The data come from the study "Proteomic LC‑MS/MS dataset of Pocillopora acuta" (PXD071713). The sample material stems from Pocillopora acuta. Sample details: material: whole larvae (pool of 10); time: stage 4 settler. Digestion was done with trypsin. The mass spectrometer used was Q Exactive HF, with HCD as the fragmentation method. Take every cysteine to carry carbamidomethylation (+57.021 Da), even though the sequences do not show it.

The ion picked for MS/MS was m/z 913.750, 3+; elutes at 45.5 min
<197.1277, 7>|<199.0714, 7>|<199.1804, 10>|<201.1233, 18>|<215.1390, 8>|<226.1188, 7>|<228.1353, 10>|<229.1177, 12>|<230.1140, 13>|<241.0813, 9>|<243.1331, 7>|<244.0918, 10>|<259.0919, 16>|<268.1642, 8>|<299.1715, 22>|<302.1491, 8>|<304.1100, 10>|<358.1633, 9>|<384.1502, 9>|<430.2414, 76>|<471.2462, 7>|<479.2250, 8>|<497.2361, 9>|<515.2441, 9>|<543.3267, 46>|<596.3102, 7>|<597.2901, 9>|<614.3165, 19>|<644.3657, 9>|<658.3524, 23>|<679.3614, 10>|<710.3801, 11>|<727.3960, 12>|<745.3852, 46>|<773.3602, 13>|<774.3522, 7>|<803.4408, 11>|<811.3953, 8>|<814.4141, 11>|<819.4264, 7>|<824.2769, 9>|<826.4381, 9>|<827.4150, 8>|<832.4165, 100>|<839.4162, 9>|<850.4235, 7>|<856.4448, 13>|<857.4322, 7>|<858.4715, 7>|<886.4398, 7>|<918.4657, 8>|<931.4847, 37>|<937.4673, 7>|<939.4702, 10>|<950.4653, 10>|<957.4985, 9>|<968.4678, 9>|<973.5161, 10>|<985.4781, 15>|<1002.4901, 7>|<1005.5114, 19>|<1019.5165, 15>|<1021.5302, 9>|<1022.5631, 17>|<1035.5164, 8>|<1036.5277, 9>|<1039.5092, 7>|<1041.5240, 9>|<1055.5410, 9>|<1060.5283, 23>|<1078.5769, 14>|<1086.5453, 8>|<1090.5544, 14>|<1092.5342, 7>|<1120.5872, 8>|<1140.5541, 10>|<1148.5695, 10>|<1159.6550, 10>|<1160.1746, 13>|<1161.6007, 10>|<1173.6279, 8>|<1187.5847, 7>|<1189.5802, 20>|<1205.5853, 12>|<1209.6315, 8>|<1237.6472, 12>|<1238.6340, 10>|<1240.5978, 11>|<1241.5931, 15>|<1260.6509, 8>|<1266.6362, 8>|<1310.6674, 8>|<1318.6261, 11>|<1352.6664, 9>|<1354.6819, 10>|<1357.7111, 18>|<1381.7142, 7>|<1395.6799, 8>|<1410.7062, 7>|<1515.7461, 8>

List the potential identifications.
NALSEVLEEYGSEEEEVSSDLPASR
Posterior probability: 0.99

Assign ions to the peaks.
430.24 = y4+ | 543.33 = y5+ | 658.35 = y6+ | 745.39 = y7+ | 832.42 = y8+ | 931.48 = y9+ | 1060.53 = y10+ | 1189.58 = y11+ | 1318.63 = y12+ | 299.17 = b3+ | 515.24 = b5+ | 614.32 = b6+ | 727.40 = b7+ | 856.44 = b8+ | 985.48 = b9+ | 1205.59 = b11+ | 814.41 = y8-H2O+ | 497.24 = b5-H2O+ | 596.31 = b6-H2O+ | 597.29 = b6-NH3+ | 710.38 = b7-NH3+ | 839.42 = b8-NH3+ | 968.47 = b9-NH3+ | 201.12 = int(LS) | 215.14 = int(LE-CO) | 229.12 = int(EV) | 241.08 = int(EE-H2O) | 243.13 = int(LE) | 259.09 = int(EE) | 358.16 = int(EEV) | 471.25 = int(EVLE)

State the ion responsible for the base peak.
Assignment for m/z 832.4165: y8+, i.e. the last 8 residues (SSDLPASR), charge 1+.